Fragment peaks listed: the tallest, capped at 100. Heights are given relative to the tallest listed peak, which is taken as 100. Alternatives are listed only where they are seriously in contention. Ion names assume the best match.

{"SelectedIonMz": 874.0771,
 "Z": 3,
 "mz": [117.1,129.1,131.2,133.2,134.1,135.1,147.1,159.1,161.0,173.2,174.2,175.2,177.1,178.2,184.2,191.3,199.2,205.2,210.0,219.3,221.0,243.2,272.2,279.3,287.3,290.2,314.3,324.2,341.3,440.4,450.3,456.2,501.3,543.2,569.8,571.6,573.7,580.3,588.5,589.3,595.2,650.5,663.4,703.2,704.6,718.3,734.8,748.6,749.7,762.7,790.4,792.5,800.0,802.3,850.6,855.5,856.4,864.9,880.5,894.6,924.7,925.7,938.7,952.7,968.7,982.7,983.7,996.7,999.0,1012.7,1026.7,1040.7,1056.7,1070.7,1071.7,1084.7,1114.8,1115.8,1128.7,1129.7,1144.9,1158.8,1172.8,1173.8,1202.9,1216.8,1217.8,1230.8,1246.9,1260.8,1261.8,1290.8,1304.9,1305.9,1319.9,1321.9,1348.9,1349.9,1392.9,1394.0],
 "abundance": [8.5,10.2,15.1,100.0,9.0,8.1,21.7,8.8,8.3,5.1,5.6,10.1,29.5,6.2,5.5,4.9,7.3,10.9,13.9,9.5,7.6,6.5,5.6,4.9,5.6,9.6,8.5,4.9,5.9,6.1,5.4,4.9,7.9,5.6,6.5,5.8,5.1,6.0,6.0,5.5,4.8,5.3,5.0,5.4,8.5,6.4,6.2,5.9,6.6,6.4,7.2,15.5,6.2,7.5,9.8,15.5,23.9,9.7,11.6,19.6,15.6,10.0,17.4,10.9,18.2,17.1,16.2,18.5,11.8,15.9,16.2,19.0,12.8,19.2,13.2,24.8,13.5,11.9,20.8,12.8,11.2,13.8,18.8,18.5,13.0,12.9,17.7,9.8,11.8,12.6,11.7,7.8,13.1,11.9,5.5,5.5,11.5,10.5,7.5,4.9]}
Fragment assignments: -
Best hit: unassigned
Precursor neutral mass: 2619.209 Da

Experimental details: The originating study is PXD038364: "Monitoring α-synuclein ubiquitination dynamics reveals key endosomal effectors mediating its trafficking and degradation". Sample species: Homo sapiens. Recorded for this sample: method: HCD, ion trap MS2, MaxQuant peak list partition of pooled runs; content: spectra pooled from all runs. Proteins were digested with trypsin. Expect fragment mass errors of up to 0.5 m/z.